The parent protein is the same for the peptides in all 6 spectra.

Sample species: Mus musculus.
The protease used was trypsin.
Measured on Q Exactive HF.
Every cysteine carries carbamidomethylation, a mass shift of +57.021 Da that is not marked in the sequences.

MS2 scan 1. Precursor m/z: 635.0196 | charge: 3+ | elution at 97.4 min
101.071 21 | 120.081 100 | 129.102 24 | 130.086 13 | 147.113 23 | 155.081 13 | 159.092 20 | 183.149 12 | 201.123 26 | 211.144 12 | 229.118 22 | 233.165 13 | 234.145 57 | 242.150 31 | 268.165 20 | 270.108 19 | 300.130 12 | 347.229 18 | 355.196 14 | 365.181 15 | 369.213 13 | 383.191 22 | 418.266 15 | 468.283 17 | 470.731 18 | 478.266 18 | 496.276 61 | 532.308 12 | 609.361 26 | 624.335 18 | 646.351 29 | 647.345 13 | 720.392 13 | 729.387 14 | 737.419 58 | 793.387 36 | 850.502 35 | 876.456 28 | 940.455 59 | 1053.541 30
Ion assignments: imm Q 101.071; imm F 120.081; y1-H2O 129.102; y1-NH3 130.086; y1 147.113; int GP 155.081; int PL-CO 183.149; a2 201.123; int PL 211.144; b2 229.118; y2 234.145; int LQ 242.150; int GPL 268.165; int DGP 270.108; int NNA 300.130; y3 347.229; a4 355.196; b4-H2O 365.181; b4 383.191; y4 418.266; a5 468.283; y8++ 470.731; b5-H2O 478.266; b5 496.276; y5 532.308; b6 609.361; y6 646.351; b7-NH3 720.392; y7-CH4SO 729.387; b7 737.419; y7 793.387; b8 850.502; y8-CH4SO 876.456; y8 940.455; y9 1053.541
Best candidate: IDGPLLQILFM[Oxidation]NNAISK [99%]

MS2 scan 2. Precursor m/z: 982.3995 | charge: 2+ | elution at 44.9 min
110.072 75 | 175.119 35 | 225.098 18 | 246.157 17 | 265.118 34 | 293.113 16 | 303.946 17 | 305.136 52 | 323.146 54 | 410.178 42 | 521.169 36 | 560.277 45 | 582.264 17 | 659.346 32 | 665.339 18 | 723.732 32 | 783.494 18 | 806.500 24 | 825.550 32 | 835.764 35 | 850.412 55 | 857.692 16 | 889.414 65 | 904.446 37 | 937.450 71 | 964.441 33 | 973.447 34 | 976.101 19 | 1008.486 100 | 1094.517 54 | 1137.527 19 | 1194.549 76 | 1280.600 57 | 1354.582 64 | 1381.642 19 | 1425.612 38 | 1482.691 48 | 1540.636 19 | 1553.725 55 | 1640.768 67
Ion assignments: y1 175.119; a2 265.118; b2 293.113; b4-H2O 521.169; y5 665.339; y7 850.412; y8 937.450; y9 1008.486; y10 1137.527; y11 1194.549; y12 1354.582; y13 1425.612; y14 1540.636
Best candidate: EYMDACGEASGQSFQQR [99%]

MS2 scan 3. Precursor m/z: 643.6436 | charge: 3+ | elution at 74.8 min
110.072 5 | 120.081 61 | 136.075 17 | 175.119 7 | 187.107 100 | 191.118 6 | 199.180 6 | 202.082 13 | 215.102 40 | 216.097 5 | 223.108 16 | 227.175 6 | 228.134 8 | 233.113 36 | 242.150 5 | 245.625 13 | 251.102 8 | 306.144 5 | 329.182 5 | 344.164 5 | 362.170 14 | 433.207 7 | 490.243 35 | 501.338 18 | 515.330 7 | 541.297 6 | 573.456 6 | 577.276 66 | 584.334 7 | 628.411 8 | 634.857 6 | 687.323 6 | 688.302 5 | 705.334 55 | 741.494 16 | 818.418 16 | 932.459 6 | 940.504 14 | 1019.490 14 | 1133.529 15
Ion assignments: imm F 120.081; imm Y 136.075; y1 175.119; a2 187.107; int NS 202.082; b2 215.102; int QS 216.097; int SY-CO 223.108; int LN 228.134; int IQ 242.150; y4++ 245.625; int SY 251.102; int FAS 306.144; int IQS 329.182; b3 362.170; b4 433.207; y4 490.243; y5 577.276; y6-H2O 687.323; y6-NH3 688.302; y6 705.334; y7 818.418; y8 932.459; y9 1019.490; y10 1133.529
Best candidate: DVFASYLNSNIQSPSMR [99%]

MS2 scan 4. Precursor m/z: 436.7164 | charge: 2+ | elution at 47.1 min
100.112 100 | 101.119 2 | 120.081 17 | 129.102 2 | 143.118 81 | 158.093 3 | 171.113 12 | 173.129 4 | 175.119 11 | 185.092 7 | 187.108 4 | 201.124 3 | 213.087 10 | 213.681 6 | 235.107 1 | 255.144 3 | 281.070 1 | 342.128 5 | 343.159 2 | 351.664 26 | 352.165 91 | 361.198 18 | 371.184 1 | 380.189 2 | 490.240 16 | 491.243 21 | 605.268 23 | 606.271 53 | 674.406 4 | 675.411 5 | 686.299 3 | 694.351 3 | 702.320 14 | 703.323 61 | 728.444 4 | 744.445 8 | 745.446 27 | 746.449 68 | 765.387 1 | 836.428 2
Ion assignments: a2 143.118; y1-NH3 158.093; b2 171.113; y1 175.119; int PDE 342.128; y5++ 351.664; y2 361.198; y3 490.240; y4 605.268; y5 702.320
Best candidate: GIPDEWR [99%]

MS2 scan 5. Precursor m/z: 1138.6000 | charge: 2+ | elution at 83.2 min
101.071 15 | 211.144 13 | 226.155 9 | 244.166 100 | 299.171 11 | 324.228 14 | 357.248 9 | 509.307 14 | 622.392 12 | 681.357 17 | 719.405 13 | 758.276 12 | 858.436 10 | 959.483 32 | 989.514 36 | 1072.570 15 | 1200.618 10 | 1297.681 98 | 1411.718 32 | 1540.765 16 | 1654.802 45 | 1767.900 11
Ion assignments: imm Q 101.071; int PL 211.144; y2-H2O 226.155; y2 244.166; b3 299.171; int PLL 324.228; y3 357.248; b5 509.307; b6 622.392; int PLLNEN 681.357; b7-NH3 719.405; y7 858.436; y8 959.483; y17++ 989.514; y9 1072.570; y10 1200.618; y11 1297.681; y12 1411.718; y13 1540.765; y14 1654.802; y15 1767.900
Best candidate: LGQPLLNENPQLTEGWEIPK [99%]

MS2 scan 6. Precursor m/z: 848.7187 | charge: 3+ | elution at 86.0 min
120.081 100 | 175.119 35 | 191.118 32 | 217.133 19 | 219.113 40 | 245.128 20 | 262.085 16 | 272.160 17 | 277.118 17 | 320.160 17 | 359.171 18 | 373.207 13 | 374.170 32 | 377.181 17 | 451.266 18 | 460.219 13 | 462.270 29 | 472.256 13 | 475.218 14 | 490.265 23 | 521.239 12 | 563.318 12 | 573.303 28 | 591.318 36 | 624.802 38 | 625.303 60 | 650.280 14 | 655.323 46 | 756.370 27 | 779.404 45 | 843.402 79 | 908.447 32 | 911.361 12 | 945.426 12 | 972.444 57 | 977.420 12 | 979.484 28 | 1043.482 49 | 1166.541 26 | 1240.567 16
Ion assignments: imm F 120.081; y1 175.119; a2 191.118; int PF-CO 217.133; b2 219.113; int PF 245.128; int NM[Oxidation] 262.085; int TGI 272.160; int FE 277.118; b3 320.160; b4-H2O 359.171; int TGIT 373.207; int PFE 374.170; b4 377.181; y3 451.266; a5 462.270; b5-H2O 472.256; int TPFE 475.218; b5 490.265; int PFEF 521.239; a6 563.318; b6-H2O 573.303; b6 591.318; int PFEFE 650.280; y5 655.323; y6 756.370; y7-CH4SO 779.404; y7 843.402; y8-CH4SO 908.447; y16-CH4SO++ 945.426; y8 972.444; y16++ 977.420; y9-CH4SO 979.484; y9 1043.482; y11-CH4SO 1240.567
Best candidate: FATGITPFEFENM[Oxidation]AESTGM[Oxidation]YLR [99%]

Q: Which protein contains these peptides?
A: Zinc finger CCHC domain-containing protein 8 (Zcchc8, Q9CYA6).

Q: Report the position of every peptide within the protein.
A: IDGPLLQILFMNNAISK (93-109), LGQPLLNENPQLTEGWEIPK (186-205), EYMDACGEASGQSFQQR (260-276), GIPDEWR (379-385), DVFASYLNSNIQSPSMR (399-415), FATGITPFEFENMAESTGMYLR (668-689).

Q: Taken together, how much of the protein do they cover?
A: 100 of its 709 residues (14%).